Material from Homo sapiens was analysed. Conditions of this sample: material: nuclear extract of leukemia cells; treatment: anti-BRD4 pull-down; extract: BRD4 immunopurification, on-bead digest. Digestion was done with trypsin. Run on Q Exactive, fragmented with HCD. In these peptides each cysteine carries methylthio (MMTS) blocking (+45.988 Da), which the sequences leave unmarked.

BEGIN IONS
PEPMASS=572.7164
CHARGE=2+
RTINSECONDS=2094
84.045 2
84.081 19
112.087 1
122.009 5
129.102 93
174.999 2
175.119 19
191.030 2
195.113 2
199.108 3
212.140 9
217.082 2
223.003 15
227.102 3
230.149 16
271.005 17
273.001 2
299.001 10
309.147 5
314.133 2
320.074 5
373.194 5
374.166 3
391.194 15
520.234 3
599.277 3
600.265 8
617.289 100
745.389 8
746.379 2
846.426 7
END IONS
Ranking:
* CCTKPESER [99%]
Theoretical neutral mass: 1143.4181 Da
Bonds covered: 6 of 8
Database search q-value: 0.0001
Protein match: Albumin (ALB, P02769)
Residues: 460-468
Organism: Bos taurus
Residues whose order the peaks leave open: S7-E8
Fragment ions: [(175.119, "y1"), (391.194, "y3"), (520.234, "y4"), (617.289, "y5"), (309.147, "y5 2+"), (745.389, "y6"), (373.194, "y6 2+"), (846.426, "y7"), (299.001, "b2"), (374.166, "y3-NH3"), (599.277, "y5-H2O"), (600.265, "y5-NH3"), (122.009, "a1"), (271.005, "a2"), (199.108, "int(PE-CO)"), (212.140, "int(TK-H2O)"), (217.082, "int(ES)"), (227.102, "int(PE)"), (230.149, "int(TK)"), (314.133, "int(PES)"), (84.045, "immonium E-H2O"), (84.081, "immonium K-NH3"), (112.087, "immonium R-NH3")]